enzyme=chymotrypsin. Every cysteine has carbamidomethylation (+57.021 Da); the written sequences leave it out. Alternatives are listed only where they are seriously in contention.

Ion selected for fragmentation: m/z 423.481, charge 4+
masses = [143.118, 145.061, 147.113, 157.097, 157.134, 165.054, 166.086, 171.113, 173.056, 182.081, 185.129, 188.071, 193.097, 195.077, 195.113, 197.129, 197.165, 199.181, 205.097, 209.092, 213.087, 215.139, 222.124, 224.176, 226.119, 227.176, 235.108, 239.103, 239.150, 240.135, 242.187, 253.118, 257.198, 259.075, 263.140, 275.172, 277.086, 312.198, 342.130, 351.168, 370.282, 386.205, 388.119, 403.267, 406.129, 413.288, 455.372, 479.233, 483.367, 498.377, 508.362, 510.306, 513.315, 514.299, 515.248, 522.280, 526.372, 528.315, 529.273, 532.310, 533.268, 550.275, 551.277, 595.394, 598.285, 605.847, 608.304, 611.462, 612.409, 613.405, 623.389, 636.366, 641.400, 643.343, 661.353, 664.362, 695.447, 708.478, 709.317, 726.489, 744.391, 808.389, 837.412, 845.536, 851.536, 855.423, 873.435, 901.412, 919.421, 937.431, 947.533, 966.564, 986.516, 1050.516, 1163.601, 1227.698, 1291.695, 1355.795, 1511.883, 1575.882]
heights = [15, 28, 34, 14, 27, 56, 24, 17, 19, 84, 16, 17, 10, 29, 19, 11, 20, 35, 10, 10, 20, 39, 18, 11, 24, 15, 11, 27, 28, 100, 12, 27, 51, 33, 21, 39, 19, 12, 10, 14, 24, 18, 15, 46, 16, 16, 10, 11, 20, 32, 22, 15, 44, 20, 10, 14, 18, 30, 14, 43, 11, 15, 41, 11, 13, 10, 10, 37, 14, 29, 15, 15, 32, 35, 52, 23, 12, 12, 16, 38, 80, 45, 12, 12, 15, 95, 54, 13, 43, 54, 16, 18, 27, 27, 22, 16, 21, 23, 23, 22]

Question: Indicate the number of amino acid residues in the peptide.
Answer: Peptide length = 14 residues.

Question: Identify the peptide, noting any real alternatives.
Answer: DGVKKLIEM(ox)EEKQK
Estimated confidence: near certain, 99%

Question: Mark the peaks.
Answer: 145.061 is a(2), 147.113 is y(1), 173.056 is b(2), 275.172 is y(2), 312.198 is b(6)-H2O²⁺, 370.282 is int KKL, 386.205 is int EKQ, 388.119 is int EM(ox)E-H2O, 403.267 is y(3), 406.129 is int EM(ox)E, 413.288 is int GVKK, 483.367 is int KKLI, 510.306 is b(5)-H2O, 514.299 is y(4)-H2O, 515.248 is int EEKQ, 528.315 is b(5), 532.310 is y(4), 613.405 is a(6), 623.389 is b(6)-H2O, 641.400 is b(6), 643.343 is y(5)-H2O, 661.353 is y(5), 744.391 is y(6)-CH4SO, 808.389 is y(6), 873.435 is y(7)-CH4SO, 919.421 is y(7)-H2O, 937.431 is y(7), 966.564 is b(9)-CH4SO, 986.516 is y(8)-CH4SO, 1050.516 is y(8), 1163.601 is y(9), 1227.698 is y(10)-CH4SO, 1291.695 is y(10), 1355.795 is y(11)-CH4SO, 1511.883 is y(13)-CH4SO, 1575.882 is y(13)

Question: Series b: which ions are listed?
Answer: b2, b5 and b6.

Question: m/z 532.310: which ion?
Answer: The peak at m/z 532.310 is the ion y(4), which here means the last 4 residues (EKQK), charge 1+.

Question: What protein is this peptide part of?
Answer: arginine kinase (CELE_F32B5.1, O01854), residues 414 to 427; the same sequence is also encoded elsewhere (other genes: 1).

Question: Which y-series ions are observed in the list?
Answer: y1, y2, y3, y4, y5, y6, y7, y8, y9, y10 and y13.